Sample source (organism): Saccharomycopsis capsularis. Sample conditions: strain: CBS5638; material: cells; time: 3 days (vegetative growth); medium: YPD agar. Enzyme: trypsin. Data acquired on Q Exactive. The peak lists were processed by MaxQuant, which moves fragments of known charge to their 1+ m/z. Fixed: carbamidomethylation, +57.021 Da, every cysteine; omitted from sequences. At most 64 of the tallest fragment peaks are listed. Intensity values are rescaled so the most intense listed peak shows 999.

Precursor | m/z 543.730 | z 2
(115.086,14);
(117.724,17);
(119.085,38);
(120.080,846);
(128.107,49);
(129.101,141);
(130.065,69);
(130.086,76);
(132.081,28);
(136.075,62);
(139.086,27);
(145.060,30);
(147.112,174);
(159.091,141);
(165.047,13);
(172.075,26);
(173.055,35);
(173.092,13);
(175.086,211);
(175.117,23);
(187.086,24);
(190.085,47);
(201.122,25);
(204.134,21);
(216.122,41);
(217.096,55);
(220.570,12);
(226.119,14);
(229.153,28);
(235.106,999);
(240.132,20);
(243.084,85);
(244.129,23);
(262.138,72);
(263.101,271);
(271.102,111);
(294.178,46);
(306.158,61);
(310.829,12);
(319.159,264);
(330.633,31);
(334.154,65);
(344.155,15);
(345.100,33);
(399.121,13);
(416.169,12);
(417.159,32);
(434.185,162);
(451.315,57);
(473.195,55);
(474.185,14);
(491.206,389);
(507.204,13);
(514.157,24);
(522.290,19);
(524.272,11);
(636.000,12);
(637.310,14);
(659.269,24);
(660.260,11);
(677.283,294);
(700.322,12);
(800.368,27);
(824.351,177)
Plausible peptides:
1) DFFWGDGDK [confident, 99%]
Modified residues: none | Molecular formula: C51H63N11O16 | Calculated mass: 1085.4454 Da | Matched intensity: 76% | Bonds covered: 7 of 8 | From protein: Cytochrome c oxidase subunit (DASC09_053800, A0AAV5QTX3) | Position in protein: 117-125
Peak assignments: a2+ (235.106), imm F (120.080), y5+ (491.206), y6+ (677.283), b2+ (263.101), y3+ (319.159), y7+ (824.351), y1+ (147.112), y4+ (434.185), imm W (159.091), y1-H2O+ (129.101), y1-NH3+ (130.086), y2+ (262.138), internal FW (334.154), internal FW-CO (306.158), y5-H2O+ (473.195), internal GD (173.055), internal GDGD (345.100), y4-NH3+ (417.159), y6-NH3++ (330.633), internal GD-CO (145.060), y6-H2O+ (659.269), y2-H2O+ (244.129), y6-NH3+ (660.260)